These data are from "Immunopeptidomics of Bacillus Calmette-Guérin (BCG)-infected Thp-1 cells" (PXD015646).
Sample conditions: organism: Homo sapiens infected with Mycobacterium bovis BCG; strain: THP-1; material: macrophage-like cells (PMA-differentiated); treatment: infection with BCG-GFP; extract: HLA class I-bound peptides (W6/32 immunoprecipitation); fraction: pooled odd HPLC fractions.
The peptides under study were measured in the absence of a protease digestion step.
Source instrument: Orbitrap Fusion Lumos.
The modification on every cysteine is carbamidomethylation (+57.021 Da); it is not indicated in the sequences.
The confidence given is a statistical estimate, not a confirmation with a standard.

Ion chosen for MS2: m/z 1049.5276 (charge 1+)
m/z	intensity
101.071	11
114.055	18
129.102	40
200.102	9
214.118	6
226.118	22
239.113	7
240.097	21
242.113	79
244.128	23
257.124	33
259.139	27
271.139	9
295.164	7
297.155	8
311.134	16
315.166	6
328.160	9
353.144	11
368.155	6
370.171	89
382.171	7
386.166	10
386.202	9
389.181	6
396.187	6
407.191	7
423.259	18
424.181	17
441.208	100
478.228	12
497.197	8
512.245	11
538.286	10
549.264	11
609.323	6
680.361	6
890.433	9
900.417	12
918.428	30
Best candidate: [Acetyl]-AQQAADKYL
Estimated probability: 0.99
Monoisotopic mass: 1048.5189 Da | Mass error: +1.3 ppm | Bonds covered: 8 of 8 | Neutral mass: 1048.520 Da
Identified fragments: Imm-Q (101.071); b1 (114.055); QA internal (200.102); a2 (214.118); b2 (242.113); DK internal (244.128); QQ internal (257.124); QAA internal (271.139); y2 (295.164); ADK internal (315.166); QQA internal (328.160); b3 (370.171); QAAD internal (386.166); AADK internal (386.202); DKY internal (407.191); y3 (423.259); b4-NH3 (424.181); b4 (441.208); ADKY internal (478.228); b5 (512.245); y4 (538.286); y5 (609.323); y6 (680.361); a8 (890.433); b8-H2O (900.417); b8 (918.428)